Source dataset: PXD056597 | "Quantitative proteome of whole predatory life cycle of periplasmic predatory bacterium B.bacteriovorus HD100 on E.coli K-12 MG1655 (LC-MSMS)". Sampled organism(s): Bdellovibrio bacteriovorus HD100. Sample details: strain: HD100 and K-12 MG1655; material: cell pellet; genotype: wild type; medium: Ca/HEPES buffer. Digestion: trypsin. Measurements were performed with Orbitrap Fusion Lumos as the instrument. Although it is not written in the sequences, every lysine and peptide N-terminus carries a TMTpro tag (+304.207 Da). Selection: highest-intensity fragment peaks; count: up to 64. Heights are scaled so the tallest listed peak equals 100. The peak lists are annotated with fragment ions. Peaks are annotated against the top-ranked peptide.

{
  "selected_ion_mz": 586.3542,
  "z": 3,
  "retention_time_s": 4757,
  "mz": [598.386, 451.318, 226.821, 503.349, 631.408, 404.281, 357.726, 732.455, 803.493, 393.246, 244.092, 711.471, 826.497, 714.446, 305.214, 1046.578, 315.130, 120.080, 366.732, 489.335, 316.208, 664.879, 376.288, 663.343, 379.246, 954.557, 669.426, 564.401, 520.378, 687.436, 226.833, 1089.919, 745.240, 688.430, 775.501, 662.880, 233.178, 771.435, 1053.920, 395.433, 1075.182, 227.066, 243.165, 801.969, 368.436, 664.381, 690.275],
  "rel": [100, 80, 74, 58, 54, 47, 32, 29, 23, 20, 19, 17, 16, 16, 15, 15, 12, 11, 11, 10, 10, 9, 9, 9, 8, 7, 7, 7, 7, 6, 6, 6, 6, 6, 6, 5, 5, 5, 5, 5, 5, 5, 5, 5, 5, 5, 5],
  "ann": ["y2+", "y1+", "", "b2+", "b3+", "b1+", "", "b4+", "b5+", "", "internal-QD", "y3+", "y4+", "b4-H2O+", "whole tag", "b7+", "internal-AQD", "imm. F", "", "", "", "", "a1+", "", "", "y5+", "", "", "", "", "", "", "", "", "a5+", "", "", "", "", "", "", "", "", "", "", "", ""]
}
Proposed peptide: VVQTAQDLFK (confident)
PTMs: only the fixed ones
Molecular formula: C68[13C]14H135N15[15N]4O22
Monoisotopic mass: 1756.0380 Da
Organism: Bdellovibrio bacteriovorus
Measured neutral mass: 1756.041 Da
Order taken from the database: none